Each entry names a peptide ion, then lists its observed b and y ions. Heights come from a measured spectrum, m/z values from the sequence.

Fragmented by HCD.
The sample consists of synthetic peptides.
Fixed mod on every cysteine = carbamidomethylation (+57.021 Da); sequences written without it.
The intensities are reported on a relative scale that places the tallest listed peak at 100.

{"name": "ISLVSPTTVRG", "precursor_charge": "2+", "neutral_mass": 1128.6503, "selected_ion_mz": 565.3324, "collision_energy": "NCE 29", "msms": [[717.389, 100, "y7"], [630.357, 56, "y6"], [816.457, 43, "y8"], [201.123, 22, "b2"], [314.207, 22, "b3"], [929.541, 17, "y9"], [1016.573, 16, "y10"], [315.682, 6, "y6++"], [413.276, 6, "b4"], [465.274, 5, "y9++"], [533.304, 5, "y5"], [359.198, 4, "y7++"], [432.257, 2, "y4"], [500.308, 2, "b5"]]}

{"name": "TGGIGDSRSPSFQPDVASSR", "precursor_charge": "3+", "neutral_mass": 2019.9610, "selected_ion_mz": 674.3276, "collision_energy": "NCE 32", "msms": [[731.368, 100, "y7"], [846.900, 60, "y16++"], [760.876, 42, "y14++"], [519.289, 36, "y5"], [216.098, 35, "b3"], [366.188, 17, "y7++"], [159.076, 14, "b2"], [634.315, 14, "y6"], [420.220, 13, "y4"], [931.953, 12, "y18++"], [1162.549, 10, "b12"], [818.390, 9, "y15++"], [1290.607, 8, "b13"], [960.464, 7, "y19++"], [349.183, 6, "y3"], [903.442, 6, "y17++"], [1015.480, 6, "b11"], [329.182, 5, "b4"], [859.427, 5, "y8"], [175.119, 4, "y1"], [744.363, 3, "b8"], [831.396, 3, "b9"], [1190.580, 3, "y11"], [262.151, 2, "y2"], [581.778, 2, "b12++"], [717.360, 2, "y13++"], [923.932, 2, "b19++"], [1006.495, 2, "y9"], [508.244, 1, "b11++"], [645.807, 1, "b13++"], [1093.527, 1, "y10"], [1277.612, 1, "y12"]]}

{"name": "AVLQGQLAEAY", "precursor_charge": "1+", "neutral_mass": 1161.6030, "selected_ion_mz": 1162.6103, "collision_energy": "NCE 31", "msms": [[597.336, 100, "b6"], [469.277, 76, "b5"], [412.255, 74, "b4"], [710.420, 74, "b7"], [284.197, 65, "b3"], [171.113, 57, "b2"], [781.457, 35, "b8"], [910.499, 20, "b9"], [182.081, 17, "y1"], [253.118, 15, "y2"]]}

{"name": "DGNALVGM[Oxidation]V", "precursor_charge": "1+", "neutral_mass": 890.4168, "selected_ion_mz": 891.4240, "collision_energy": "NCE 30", "msms": [[358.136, 100, "b4"], [471.220, 56, "b5"], [287.099, 36, "b3"], [322.143, 29, "y3"], [421.212, 26, "y4"], [265.122, 22, "y2"], [570.288, 14, "b6"], [534.296, 10, "y5"], [627.310, 7, "b7"]]}

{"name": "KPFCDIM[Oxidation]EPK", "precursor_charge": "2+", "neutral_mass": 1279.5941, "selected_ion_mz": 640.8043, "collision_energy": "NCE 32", "msms": [[244.166, 100, "y2"], [576.757, 51, "y9++"], [226.155, 41, "b2"], [1152.506, 35, "y9"], [908.385, 27, "y7"], [1055.454, 26, "y8"], [1037.443, 23, "b8"], [633.328, 12, "y5"], [648.281, 10, "b5"], [147.113, 9, "y1"], [748.355, 9, "y6"], [373.223, 6, "b3"], [761.365, 6, "b6"], [520.244, 5, "y4"], [454.696, 4, "y7++"], [528.230, 4, "y8++"], [567.752, 3, "b9++"], [1134.496, 3, "b9"], [533.254, 1, "b4"]]}

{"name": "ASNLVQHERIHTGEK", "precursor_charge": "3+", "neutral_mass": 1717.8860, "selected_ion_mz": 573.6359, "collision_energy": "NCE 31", "msms": [[667.352, 100, "y11++"], [780.916, 60, "y13++"], [723.894, 48, "y12++"], [617.818, 36, "y10++"], [824.432, 28, "y14++"], [159.076, 22, "b2"], [553.789, 22, "y9++"], [273.119, 19, "b3"], [147.113, 13, "y1"], [386.203, 12, "b4"], [434.225, 11, "y4"], [786.898, 11, "b14++"], [485.259, 7, "y8++"], [333.177, 6, "y3"], [571.283, 5, "y5"], [420.738, 4, "y7++"], [1106.570, 4, "y9"], [276.155, 2, "y2"], [613.330, 2, "b6"], [643.342, 2, "b11++"], [840.469, 2, "y7"], [722.376, 1, "b13++"]]}

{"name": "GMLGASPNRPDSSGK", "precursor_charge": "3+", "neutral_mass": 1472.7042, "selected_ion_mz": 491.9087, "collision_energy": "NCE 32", "msms": [[586.786, 100, "y12++"], [643.328, 47, "y13++"], [479.241, 32, "y9++"], [522.757, 31, "y10++"], [189.069, 21, "b2"], [558.276, 18, "y11++"], [378.198, 15, "y4"], [957.475, 14, "y9"], [204.134, 9, "y2"], [147.113, 7, "y1"], [1044.507, 5, "y10"], [291.166, 4, "y3"], [590.278, 4, "y6"], [302.153, 3, "b3"], [860.422, 2, "y8"], [491.250, 1, "b10++"], [1172.565, 1, "y12"]]}

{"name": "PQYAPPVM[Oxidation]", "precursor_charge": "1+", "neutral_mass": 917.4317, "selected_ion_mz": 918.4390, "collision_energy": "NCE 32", "msms": [[459.227, 100, "y4"], [226.119, 11, "b2"], [389.182, 11, "b3"], [362.174, 9, "y3"], [460.219, 9, "b4"], [557.272, 5, "b5"], [530.264, 4, "y5"], [753.393, 3, "b7"], [166.053, 2, "y1"], [265.122, 1, "y2"]]}

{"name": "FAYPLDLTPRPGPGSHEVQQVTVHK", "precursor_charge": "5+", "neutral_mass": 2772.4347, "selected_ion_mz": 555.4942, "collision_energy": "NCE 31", "msms": [[219.113, 100, "b2"], [728.050, 94, "y20+++"], [484.288, 65, "y4"], [765.745, 55, "y21+++"], [284.172, 52, "y2"], [147.113, 39, "y1"], [798.096, 35, "y22+++"], [618.331, 32, "y17+++"], [583.356, 29, "y5"], [652.013, 29, "y18+++"], [689.708, 29, "y19+++"], [839.473, 23, "y7"], [938.542, 23, "y8"], [382.176, 19, "b3"], [711.415, 19, "y6"], [723.378, 19, "y13++"], [800.416, 19, "y15++"], [192.124, 16, "y3++"], [383.240, 16, "y3"], [646.341, 13, "y11++"], [785.407, 13, "b15++"], [926.992, 13, "y17++"], [534.296, 10, "y9++"], [707.340, 10, "b6"], [713.380, 10, "b13++"], [1067.584, 10, "y9"], [1091.572, 10, "y20++"], [469.775, 6, "y8++"], [612.641, 6, "b17+++"], [876.450, 6, "b24+++"], [918.457, 6, "b17++"], [977.516, 6, "y18++"], [242.648, 3, "y4++"], [420.240, 3, "y7++"], [602.825, 3, "y10++"], [688.350, 3, "b19+++"], [820.424, 3, "b7"]]}

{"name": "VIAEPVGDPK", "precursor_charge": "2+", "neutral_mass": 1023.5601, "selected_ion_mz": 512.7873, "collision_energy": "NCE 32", "msms": [[812.415, 100, "y8"], [612.335, 78, "y6"], [244.166, 75, "y2"], [213.160, 48, "b2"], [284.197, 19, "b3"], [741.378, 15, "y7"], [416.214, 10, "y4"], [925.499, 7, "y9"], [147.113, 4, "y1"], [413.239, 4, "b4"], [306.671, 2, "y6++"], [359.193, 2, "y3"]]}

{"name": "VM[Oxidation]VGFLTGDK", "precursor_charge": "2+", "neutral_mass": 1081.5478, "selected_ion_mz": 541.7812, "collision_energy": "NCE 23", "msms": [[836.451, 100, "y8"], [247.111, 71, "b2"], [737.383, 48, "y7"], [492.247, 29, "y9++"], [346.180, 21, "b3"], [533.293, 8, "y5"], [983.487, 8, "y9"], [420.209, 7, "y4"], [680.361, 6, "y6"], [319.161, 5, "y3"], [403.201, 4, "b4"], [550.269, 3, "b5"], [147.113, 2, "y1"], [663.353, 2, "b6"], [764.401, 1, "b7"]]}

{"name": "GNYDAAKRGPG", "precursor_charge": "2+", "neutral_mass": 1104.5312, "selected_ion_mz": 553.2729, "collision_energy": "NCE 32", "msms": [[656.384, 100, "y7"], [771.411, 100, "y8"], [467.741, 78, "y9++"], [585.347, 64, "y6"], [386.215, 59, "y4"], [934.474, 50, "y9"], [172.072, 48, "b2"], [514.310, 36, "y5"], [328.696, 35, "y7++"], [524.762, 21, "y10++"], [173.092, 13, "y2"], [230.114, 10, "y3"], [335.135, 9, "b3"], [450.162, 9, "b4"], [876.432, 6, "b8"], [438.720, 4, "b8++"], [521.199, 4, "b5"]]}